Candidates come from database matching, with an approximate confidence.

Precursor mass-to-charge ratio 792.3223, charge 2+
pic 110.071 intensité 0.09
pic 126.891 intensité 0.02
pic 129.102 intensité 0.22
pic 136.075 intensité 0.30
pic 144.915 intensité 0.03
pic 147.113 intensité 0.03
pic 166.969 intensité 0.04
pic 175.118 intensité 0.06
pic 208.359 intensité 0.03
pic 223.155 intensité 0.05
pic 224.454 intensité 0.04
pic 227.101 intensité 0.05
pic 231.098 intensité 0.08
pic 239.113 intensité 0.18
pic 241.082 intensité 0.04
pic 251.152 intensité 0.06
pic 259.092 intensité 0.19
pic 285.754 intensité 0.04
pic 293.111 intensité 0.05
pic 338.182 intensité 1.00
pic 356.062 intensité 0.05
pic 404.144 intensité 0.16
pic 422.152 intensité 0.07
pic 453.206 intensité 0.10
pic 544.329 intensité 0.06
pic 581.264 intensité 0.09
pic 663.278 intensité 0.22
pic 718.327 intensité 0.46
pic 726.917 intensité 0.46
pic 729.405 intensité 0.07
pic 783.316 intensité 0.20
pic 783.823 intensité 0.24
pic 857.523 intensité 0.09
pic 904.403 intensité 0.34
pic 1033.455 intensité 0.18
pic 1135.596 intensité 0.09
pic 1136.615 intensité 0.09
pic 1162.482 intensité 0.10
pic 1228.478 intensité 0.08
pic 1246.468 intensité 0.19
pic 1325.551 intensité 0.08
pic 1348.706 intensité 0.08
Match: EEYEEWHQDYR [99%]
Modifications: none
Chemical formula: C70H90N18O25
Theoretical neutral mass: 1582.6325 Da
Error: -1.5 ppm
Cleavages seen: 9 of 10
Species: Homo sapiens
Precursor neutral mass: 1582.630 Da
Stretches of unproven order: none
Peak assignments: y1+ = 175.118, y2+ = 338.182, y3+ = 453.206, y4+ = 581.264, y5+ = 718.327, y6+ = 904.403, y7+ = 1033.455, y8+ = 1162.482, y9+ = 1325.551, y9++ = 663.278, b2+ = 259.092, b3+ = 422.152, b9+ = 1246.468, b2-H2O+ = 241.082, b3-H2O+ = 404.144, a2+ = 231.098, p-H2O++ = 783.316, int. EY = 293.111, imm(H) = 110.071, imm(Y) = 136.075, p-H2O++ iso1 = 783.823

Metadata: Taxonomy: Homo sapiens. Dissociation method: HCD.